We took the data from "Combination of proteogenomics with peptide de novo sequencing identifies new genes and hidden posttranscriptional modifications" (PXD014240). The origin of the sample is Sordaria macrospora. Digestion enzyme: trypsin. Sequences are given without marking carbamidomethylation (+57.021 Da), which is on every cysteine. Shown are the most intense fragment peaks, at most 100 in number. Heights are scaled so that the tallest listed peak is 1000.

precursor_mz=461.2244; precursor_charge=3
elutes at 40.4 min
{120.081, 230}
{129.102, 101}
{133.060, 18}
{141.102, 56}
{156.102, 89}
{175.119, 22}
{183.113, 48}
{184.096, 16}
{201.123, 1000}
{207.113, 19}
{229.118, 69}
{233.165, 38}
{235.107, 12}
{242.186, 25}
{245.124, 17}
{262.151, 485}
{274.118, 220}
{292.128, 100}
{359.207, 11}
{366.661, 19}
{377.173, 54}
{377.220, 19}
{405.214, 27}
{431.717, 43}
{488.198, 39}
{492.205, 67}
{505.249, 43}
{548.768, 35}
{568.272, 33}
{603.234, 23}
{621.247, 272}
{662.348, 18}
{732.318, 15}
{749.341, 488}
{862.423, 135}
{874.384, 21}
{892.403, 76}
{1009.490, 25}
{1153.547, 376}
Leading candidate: DIGSFIKEDDSR (99%)
PTMs: none | Monoisotopic mass: 1380.6521 Da | Precursor error: -0.5 ppm | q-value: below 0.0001 | Residues whose order the peaks leave open: D1-I2
Fragment annotation: 201.123 = a(2), 749.341 = y(6), 262.151 = y(2), 1153.547 = y(10), 621.247 = y(5), 120.081 = immonium F, 274.118 = internal GSF-H2O, 862.423 = y(7), 292.128 = internal GSF, 229.118 = b(2), 492.205 = y(4), 505.249 = y(8)++, 431.717 = y(7)++, 488.198 = internal KEDD, 548.768 = y(9)++, 568.272 = y(10)-H2O++, 405.214 = internal IGSF, 242.186 = internal IK, 1009.490 = y(8), 603.234 = y(5)-H2O, 175.119 = y(1), 366.661 = y(6)-NH3++, 207.113 = internal SF-CO, 245.124 = y(2)-NH3, 732.318 = y(6)-NH3, 235.107 = internal SF